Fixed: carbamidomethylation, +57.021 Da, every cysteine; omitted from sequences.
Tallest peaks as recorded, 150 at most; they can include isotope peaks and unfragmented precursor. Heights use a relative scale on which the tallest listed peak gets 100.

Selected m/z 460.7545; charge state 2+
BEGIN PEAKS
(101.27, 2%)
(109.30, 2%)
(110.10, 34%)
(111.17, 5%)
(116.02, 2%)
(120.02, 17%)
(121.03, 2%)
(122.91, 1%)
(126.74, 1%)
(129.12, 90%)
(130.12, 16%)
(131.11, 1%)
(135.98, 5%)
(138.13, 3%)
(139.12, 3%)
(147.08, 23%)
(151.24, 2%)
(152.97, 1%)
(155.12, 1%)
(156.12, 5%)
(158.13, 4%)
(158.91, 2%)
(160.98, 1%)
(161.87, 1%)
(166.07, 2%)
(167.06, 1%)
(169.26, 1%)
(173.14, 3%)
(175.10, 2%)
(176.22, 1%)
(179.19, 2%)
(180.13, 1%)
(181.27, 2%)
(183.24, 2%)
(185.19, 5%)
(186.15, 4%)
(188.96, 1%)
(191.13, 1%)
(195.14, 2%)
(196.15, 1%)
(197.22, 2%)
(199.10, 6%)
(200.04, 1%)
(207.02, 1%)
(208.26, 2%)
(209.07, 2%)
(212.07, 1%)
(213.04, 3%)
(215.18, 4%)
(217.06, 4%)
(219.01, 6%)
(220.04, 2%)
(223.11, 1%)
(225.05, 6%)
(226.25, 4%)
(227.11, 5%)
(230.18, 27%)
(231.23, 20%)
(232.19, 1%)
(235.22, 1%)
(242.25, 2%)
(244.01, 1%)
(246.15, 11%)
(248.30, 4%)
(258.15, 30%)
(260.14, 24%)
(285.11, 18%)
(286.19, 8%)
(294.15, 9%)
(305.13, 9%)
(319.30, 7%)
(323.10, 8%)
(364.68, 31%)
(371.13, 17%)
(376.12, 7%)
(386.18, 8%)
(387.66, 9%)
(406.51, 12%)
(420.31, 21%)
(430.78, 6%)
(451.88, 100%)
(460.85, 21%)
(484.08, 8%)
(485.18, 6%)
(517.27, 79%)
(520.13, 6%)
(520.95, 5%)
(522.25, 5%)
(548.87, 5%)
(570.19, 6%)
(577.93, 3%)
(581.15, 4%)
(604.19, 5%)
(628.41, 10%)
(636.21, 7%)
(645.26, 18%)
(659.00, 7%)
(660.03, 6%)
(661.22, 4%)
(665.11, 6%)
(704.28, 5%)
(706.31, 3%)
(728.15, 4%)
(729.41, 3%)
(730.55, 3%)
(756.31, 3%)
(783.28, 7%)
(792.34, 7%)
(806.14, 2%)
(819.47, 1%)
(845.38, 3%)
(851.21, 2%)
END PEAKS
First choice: QFKPCIK
Probability: 0.99
Could also be: none found
Formula: C42H69N11O10S; Calculated monoisotopic mass: 919.4950 Da; Intensity explained: 46%; Bonds covered: 6 of 6; Observed mass: 919.494 Da; Order not shown by the fragments: none
Marked peaks: 451.88 is parent-18(2+) | 129.12 is y_1-18 | 517.27 is y_4 | 258.15 is b_2-18 | 260.14 is y_2 | 147.08 is y_1 | 420.31 is y_3 | 645.26 is y_5 | 120.02 is imm(F) | 628.41 is y_5-17 | 386.18 is b_3-18 | 792.34 is y_6 | 376.12 is a_3 | 756.31 is b_6-18

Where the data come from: Spectral libraries for DIA and PRM assays of viral proteins were also generated. Digestion of the proteins employed trypsin. Instrument = Orbitrap Fusion Lumos. The fragment scans are low resolution (about ±0.5 m/z).